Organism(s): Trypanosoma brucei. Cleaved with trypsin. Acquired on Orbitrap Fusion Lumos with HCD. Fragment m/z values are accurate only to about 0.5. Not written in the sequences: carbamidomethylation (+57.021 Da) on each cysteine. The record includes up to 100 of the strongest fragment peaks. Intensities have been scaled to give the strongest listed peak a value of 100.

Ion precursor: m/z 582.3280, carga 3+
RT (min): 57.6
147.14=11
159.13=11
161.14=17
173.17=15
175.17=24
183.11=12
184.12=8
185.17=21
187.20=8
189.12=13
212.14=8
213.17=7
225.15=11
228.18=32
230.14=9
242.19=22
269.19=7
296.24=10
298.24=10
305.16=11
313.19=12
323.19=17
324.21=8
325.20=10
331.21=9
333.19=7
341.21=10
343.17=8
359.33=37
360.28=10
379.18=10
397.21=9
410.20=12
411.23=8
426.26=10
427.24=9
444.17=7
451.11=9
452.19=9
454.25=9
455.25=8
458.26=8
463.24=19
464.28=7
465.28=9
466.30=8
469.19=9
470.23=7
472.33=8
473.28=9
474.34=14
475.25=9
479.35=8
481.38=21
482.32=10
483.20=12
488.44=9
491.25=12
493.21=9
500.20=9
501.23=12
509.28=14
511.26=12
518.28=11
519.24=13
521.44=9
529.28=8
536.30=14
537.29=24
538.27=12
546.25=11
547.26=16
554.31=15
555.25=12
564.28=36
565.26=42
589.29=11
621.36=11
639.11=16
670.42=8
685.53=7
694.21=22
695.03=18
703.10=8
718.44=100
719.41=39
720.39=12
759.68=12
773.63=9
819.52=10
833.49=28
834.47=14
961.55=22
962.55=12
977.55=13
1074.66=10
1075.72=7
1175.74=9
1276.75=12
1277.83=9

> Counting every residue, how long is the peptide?
16 residues in total.

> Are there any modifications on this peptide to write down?
No.

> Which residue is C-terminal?
R (arginine).

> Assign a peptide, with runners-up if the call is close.
AGVIQTTLKDPFDALR (99%)

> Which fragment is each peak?
175.17 → y1
228.18 → b3
341.21 → b4 or y3-H2O
359.33 → y3
360.28 → y3 isotope
469.19 → b5 or y12+++
474.34 → y4
481.38 → y8++
621.36 → y5
639.11 → y11++
694.21 → b13++ or y12-H2O++
703.10 → y12++
718.44 → y6
719.41 → y6 isotope
759.68 → y13++
833.49 → y7
834.47 → y7 isotope
961.55 → y8
962.55 → y8 isotope
1074.66 → y9
1075.72 → y9 isotope
1175.74 → y10
1276.75 → y11
1277.83 → y11 isotope

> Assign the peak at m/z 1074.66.
m/z 1074.66: y9, the last 9 residues (LKDPFDALR), charge 1+.

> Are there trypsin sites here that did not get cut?
After K9; 1 in total.